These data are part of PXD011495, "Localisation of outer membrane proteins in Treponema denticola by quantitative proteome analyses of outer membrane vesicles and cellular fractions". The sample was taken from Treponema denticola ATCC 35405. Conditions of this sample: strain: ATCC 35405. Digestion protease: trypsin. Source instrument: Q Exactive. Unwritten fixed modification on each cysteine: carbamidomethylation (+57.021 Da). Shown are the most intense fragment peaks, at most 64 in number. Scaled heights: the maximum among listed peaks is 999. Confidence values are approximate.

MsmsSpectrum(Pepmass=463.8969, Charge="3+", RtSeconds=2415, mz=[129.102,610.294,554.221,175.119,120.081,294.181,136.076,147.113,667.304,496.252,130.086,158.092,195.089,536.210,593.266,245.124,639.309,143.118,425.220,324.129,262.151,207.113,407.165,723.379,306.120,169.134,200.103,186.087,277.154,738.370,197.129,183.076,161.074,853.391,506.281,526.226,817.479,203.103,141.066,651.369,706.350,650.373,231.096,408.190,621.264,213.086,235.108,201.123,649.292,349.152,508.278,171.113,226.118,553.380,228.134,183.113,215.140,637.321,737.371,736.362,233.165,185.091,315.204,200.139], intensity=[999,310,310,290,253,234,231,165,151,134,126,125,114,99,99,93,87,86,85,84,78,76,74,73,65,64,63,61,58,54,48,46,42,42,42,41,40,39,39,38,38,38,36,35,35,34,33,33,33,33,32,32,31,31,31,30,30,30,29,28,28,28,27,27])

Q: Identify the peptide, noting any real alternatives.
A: HGETEIINAYSR (confident)

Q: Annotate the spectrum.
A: 136.076 is imm. Y, 158.092 is y1-NH3, 175.119 is y1, 186.087 is NA internal, 195.089 is b2, 200.139 is IN-CO internal, 203.103 is ET-CO internal, 207.113 is AY-CO internal, 213.086 is ET-H2O internal, 228.134 is IN internal, 231.096 is ET internal, 235.108 is AY internal, 245.124 is y2-NH3, 262.151 is y2, 306.120 is b3-H2O, 324.129 is b3, 349.152 is NAY internal, 407.165 is b4-H2O, 408.190 is y3-NH3, 496.252 is y4, 526.226 is a5, 536.210 is b5-H2O, 554.221 is b5, 593.266 is y5-NH3, 610.294 is y5, 639.309 is a6, 649.292 is b6-H2O, 667.304 is b6, 706.350 is y6-NH3, 723.379 is y6

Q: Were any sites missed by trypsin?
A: Missed sites: 0.

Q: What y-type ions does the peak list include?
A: y1, y2, y4, y5 and y6.